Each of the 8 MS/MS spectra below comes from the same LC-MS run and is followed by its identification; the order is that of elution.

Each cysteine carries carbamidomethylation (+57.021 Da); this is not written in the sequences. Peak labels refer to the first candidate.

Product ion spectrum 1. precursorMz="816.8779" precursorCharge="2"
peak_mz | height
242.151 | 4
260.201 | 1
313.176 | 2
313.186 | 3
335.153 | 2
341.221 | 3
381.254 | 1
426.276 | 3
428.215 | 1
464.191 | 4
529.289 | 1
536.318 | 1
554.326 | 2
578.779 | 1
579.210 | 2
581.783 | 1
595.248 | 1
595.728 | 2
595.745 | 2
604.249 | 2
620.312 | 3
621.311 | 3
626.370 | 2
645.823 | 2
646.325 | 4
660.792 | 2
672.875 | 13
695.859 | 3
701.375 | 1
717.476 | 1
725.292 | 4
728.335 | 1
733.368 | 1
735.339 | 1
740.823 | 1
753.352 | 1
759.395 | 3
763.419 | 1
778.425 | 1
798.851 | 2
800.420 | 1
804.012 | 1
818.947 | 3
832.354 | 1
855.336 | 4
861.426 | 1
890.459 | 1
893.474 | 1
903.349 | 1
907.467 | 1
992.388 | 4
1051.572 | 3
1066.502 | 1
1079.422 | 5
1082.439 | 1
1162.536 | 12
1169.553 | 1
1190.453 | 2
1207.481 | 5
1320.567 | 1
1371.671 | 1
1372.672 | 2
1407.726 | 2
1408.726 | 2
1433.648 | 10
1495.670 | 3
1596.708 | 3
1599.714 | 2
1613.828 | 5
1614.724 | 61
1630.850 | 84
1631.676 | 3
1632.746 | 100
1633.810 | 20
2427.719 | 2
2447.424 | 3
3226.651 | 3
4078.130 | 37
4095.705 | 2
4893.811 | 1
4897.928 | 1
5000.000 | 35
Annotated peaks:
| m/z | ion |
|---|---|
| 335.153 | y2 |
| 464.191 | y3 |
| 579.210 | y4 |
| 855.336 | y6 |
| 992.388 | y7 |
| 1079.422 | y8 |
| 1207.481 | y9 |
| 604.249 | y9(2+) |
| 1320.567 | y10 |
| 660.792 | y10(2+) |
| 1433.648 | y11 |
| 313.186 | b3 |
| 426.276 | b4 |
| 554.326 | b5 |
| 778.425 | b7 |
| 907.467 | b8 |
| 1169.553 | b10 |
| 1190.453 | y9-NH3 |
| 595.248 | y9-H2O(2+) |
| 595.728 | y9-NH3(2+) |
| 536.318 | b5-H2O |
| 1632.746 | precursor |
Top candidate: QALIQSHEFDECR (0.90)

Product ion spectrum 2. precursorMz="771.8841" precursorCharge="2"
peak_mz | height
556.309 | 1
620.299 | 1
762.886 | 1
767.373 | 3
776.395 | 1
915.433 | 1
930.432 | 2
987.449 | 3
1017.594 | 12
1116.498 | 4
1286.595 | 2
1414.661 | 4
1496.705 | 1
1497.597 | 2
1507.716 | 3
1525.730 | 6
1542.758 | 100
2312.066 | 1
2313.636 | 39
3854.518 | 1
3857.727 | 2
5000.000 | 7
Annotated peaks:
| m/z | ion |
|---|---|
| 620.299 | y5 |
| 767.373 | y6 |
| 930.432 | y7 |
| 987.449 | y8 |
| 1116.498 | y9 |
| 1286.595 | y11 |
| 1414.661 | y12 |
| 556.309 | b5 |
| 776.395 | b7 |
| 1542.758 | precursor |
Top candidate: KQGIEGYFSTQER (0.90)

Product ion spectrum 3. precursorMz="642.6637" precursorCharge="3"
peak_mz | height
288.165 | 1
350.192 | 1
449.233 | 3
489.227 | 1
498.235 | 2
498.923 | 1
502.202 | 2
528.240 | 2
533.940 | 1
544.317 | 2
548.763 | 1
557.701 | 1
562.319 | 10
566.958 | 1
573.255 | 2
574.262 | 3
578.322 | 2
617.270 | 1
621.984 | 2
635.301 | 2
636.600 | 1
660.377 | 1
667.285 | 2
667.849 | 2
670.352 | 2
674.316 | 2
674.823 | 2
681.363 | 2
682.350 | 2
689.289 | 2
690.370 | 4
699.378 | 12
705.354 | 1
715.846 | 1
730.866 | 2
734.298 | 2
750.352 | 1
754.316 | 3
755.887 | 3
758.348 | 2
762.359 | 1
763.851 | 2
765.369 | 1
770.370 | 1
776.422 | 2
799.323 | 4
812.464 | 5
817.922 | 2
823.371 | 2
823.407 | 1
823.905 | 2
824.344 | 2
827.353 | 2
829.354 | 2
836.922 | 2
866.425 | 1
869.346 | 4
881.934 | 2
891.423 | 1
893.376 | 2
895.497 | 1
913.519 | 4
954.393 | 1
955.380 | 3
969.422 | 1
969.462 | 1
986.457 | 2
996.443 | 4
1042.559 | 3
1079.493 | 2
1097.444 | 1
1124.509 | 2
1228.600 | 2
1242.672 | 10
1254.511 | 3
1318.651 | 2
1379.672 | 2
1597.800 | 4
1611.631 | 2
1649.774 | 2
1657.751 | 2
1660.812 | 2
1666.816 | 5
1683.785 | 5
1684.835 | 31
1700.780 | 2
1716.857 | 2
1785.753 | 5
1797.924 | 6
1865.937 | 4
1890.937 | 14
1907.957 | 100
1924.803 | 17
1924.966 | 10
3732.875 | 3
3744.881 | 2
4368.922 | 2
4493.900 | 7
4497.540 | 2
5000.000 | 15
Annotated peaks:
| m/z | ion |
|---|---|
| 449.233 | y4 |
| 562.319 | y5 |
| 699.378 | y6 |
| 350.192 | y6(2+) |
| 812.464 | y7 |
| 913.519 | y8 |
| 1042.559 | y9 |
| 578.322 | y10(2+) |
| 1242.672 | y11 |
| 690.370 | y12(2+) |
| 755.887 | y13(2+) |
| 1597.800 | y14 |
| 1684.835 | y15 |
| 1797.924 | y16 |
| 544.317 | y5-H2O |
| 681.363 | y6-H2O |
| 682.350 | y6-NH3 |
| 895.497 | y8-H2O |
| 1666.816 | y15-H2O |
| 667.285 | b6-NH3 |
| 754.316 | b7-NH3 |
| 866.425 | b8-H2O |
| 996.443 | b9-NH3 |
| 498.235 | b9-H2O(2+) |
| 548.763 | b10-H2O(2+) |
| 674.316 | b12-NH3(2+) |
| 730.866 | b13-NH3(2+) |
| 1660.812 | b15-H2O |
| 881.934 | b16-NH3(2+) |
| 674.823 | b12-NH3(2+)+i |
Top candidate: QLSSMHSLETLHLSNTK (0.99)

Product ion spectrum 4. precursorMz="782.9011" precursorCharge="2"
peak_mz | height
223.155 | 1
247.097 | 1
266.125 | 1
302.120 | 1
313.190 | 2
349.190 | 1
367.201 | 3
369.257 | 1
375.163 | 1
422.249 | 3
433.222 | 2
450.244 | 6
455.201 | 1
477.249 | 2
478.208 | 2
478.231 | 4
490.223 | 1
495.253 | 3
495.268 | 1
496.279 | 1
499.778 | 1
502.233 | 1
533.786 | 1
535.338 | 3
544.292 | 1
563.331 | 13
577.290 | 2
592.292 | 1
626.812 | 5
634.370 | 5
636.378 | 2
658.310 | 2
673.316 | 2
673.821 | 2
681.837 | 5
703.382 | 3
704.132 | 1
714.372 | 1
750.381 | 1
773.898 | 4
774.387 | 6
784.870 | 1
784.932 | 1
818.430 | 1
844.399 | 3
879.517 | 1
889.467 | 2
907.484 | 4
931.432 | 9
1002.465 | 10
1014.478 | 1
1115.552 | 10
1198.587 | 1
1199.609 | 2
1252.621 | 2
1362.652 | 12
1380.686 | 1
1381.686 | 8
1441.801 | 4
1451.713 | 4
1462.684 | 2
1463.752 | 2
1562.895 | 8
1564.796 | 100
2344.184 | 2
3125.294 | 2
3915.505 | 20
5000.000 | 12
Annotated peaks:
| m/z | ion |
|---|---|
| 367.201 | y3 |
| 495.253 | y4 |
| 658.310 | y5 |
| 844.399 | y6 |
| 931.432 | y7 |
| 1002.465 | y8 |
| 1115.552 | y9 |
| 1252.621 | y10 |
| 626.812 | y10(2+) |
| 1380.686 | y11 |
| 1451.713 | y12 |
| 313.190 | b3 |
| 450.244 | b4 |
| 563.331 | b5 |
| 634.370 | b6 |
| 907.484 | b8 |
| 1198.587 | b10 |
| 349.190 | y3-H2O |
| 477.249 | y4-H2O |
| 478.231 | y4-NH3 |
| 1362.652 | y11-H2O |
| 681.837 | y11-H2O(2+) |
| 433.222 | b4-NH3 |
| 703.382 | b7-H2O |
| 889.467 | b8-H2O |
| 422.249 | a4 |
| 535.338 | a5 |
| 773.898 | precursor-H2O(2+) |
| 774.387 | precursor-NH3(2+) |
| 1564.796 | precursor |
| 478.208 | internal-WYQ |
Top candidate: LAQHLASWYQYGK (0.99)

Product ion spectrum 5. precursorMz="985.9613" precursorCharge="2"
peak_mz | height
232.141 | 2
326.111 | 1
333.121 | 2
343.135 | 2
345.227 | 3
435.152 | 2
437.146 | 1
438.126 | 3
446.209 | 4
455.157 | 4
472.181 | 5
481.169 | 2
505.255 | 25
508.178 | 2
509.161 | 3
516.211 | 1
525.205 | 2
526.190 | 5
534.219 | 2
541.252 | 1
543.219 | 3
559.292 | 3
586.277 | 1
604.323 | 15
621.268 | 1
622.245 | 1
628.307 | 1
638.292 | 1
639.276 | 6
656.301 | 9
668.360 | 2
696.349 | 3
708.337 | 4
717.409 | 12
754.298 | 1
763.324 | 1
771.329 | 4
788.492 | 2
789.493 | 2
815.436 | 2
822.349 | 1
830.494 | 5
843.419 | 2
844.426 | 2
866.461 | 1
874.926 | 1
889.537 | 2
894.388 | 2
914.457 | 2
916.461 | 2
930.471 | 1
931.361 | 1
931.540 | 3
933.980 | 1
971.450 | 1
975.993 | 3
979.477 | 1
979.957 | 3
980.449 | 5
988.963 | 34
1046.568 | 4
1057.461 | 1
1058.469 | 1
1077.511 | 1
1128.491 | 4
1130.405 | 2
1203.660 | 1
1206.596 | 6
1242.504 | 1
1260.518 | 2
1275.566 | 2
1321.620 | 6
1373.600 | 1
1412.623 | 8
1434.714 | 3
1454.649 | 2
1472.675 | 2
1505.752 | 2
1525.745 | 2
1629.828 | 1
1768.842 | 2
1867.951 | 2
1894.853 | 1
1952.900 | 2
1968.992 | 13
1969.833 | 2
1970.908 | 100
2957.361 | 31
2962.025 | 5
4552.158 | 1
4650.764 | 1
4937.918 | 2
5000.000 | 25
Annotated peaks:
| m/z | ion |
|---|---|
| 708.337 | y5 |
| 894.388 | y7 |
| 1057.461 | y8 |
| 1128.491 | y9 |
| 1275.566 | y10 |
| 638.292 | y10(2+) |
| 1412.623 | y11 |
| 333.121 | b3 |
| 446.209 | b4 |
| 559.292 | b5 |
| 696.349 | b6 |
| 843.419 | b7 |
| 914.457 | b8 |
| 1077.511 | b9 |
| 668.360 | a6 |
| 1970.908 | precursor |
| 1058.469 | y8+i |
Top candidate: SNMLIHFAYADFEEQR (0.90)

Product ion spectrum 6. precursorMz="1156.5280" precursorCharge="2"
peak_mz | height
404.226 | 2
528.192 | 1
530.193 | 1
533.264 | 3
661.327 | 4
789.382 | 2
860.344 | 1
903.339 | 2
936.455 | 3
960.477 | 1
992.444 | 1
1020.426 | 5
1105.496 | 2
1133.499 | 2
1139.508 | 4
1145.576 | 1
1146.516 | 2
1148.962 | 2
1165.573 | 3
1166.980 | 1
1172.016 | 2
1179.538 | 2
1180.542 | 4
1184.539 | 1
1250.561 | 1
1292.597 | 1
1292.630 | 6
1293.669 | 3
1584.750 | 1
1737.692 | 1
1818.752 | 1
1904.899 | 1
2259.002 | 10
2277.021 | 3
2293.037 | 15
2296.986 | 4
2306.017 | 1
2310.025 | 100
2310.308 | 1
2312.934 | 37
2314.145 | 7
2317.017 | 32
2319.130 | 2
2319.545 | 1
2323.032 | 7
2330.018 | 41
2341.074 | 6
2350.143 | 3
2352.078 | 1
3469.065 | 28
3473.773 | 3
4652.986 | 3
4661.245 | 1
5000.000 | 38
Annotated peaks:
| m/z | ion |
|---|---|
| 404.226 | y3 |
| 533.264 | y4 |
| 661.327 | y5 |
| 789.382 | y6 |
| 936.455 | y7 |
| 1179.538 | y9 |
| 1292.630 | y10 |
| 1020.426 | b9 |
| 1133.499 | b10 |
| 903.339 | b8-H2O |
Top candidate: ELDDGYNNVINEFQQEQTR (0.90)

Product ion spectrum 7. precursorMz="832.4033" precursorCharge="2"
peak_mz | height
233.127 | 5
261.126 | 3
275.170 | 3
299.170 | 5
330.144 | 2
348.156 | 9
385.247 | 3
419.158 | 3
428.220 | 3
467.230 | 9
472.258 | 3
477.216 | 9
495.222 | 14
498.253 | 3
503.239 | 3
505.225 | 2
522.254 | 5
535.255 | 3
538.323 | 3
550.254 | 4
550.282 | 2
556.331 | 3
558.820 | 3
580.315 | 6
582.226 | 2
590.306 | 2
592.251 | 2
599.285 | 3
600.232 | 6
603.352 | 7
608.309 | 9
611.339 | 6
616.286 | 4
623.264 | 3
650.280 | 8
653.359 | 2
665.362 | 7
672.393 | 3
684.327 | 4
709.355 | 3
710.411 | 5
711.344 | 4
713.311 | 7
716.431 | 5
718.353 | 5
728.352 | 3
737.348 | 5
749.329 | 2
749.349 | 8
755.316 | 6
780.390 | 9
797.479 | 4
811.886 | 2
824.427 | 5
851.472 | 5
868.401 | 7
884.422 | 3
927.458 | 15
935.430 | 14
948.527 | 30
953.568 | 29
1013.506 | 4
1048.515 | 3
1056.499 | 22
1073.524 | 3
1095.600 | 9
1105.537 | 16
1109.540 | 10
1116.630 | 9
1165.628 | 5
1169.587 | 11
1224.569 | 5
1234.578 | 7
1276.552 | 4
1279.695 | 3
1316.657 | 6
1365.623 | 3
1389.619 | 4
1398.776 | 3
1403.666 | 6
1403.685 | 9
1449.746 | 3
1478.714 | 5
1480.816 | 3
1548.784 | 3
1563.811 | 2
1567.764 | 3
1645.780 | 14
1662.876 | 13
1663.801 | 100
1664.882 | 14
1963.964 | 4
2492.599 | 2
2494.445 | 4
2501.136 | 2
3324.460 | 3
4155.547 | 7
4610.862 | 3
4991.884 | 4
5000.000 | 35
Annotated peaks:
| m/z | ion |
|---|---|
| 535.255 | y4 |
| 650.280 | y5 |
| 749.349 | y6 |
| 935.430 | y7 |
| 1048.515 | y8 |
| 1105.537 | y9 |
| 1234.578 | y10 |
| 1365.623 | y11 |
| 1478.714 | y12 |
| 299.170 | b3 |
| 616.286 | b6 |
| 711.344 | b7-H2O |
Top candidate: GQLMEGLWVDDICK (0.90)
Looks chimeric with: PYSFIEFDNYIQK, charge 2, m/z 832.40; its peaks: b2 261.126, y2 275.170, b3 348.156, b4 495.222, b5 608.309, y5 665.362, b6 737.348, y6 780.390, b7 884.422, y7 927.458, y8 1056.499, y9 1169.587, b10 1276.552, y10 1316.657, y11 1403.685

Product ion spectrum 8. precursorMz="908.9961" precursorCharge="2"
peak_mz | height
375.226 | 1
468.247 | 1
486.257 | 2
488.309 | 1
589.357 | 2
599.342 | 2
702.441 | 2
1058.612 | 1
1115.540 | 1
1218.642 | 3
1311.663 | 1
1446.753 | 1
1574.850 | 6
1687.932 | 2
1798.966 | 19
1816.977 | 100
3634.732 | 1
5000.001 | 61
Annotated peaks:
| m/z | ion |
|---|---|
| 375.226 | y3 |
| 488.309 | y4 |
| 589.357 | y5 |
| 702.441 | y6 |
| 1058.612 | y9 |
| 1218.642 | y10 |
| 1446.753 | y12 |
| 1574.850 | y13 |
| 1687.932 | y14 |
| 486.257 | b4 |
| 599.342 | b5 |
| 1115.540 | b9 |
| 468.247 | b4-H2O |
| 1311.663 | b11-H2O |
| 1816.977 | precursor |
Top candidate: ELKDICQEVLTLLDK (0.90)

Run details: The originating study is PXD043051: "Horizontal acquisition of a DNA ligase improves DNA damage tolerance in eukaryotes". The sample material stems from Adineta vaga. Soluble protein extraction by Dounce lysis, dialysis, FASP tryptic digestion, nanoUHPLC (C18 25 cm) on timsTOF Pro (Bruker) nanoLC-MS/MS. Recorded for this sample: material: whole animal soluble protein extract. Proteins were subjected to digestion with trypsin. Instrument for these spectra: timsTOF Pro.